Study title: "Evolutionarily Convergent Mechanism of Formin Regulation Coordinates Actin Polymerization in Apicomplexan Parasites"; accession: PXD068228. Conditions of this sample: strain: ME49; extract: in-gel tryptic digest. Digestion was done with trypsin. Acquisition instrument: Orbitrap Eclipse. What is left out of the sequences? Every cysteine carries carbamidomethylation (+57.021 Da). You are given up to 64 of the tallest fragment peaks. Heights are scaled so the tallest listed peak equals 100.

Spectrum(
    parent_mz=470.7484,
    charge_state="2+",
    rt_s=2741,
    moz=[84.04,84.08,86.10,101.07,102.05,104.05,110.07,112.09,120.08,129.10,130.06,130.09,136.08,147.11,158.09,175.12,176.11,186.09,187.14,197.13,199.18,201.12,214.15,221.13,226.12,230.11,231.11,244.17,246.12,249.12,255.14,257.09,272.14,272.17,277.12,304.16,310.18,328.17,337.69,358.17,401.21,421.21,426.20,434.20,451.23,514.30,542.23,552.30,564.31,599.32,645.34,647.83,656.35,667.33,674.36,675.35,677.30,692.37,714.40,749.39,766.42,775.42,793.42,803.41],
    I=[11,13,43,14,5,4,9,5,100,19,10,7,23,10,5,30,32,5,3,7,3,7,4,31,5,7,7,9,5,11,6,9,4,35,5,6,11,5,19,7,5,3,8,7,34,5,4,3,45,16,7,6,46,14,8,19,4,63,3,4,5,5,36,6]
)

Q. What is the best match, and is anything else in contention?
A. FTQIFER
Certainty: near certain, 99%

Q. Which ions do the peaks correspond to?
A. y1 +R (175.12); y2 +E (304.16); y3 +F (451.23); y4 +I (564.31); y5 +Q (692.37); y6 +T (793.42); b2 +FT (249.12); y1-NH3 (158.09); y3-NH3 (434.20); y5-H2O (674.36); y5-NH3 (675.35); y5-H2O++ (337.69); y6-H2O (775.42); b2-H2O (231.11); a2 (221.13); internal-TQ (230.11); internal-FE (277.12); immonium E-H2O (84.04); immonium L/I (86.10); immonium Q (101.07); immonium E (102.05); immonium R-NH3 (112.09); immonium F (120.08)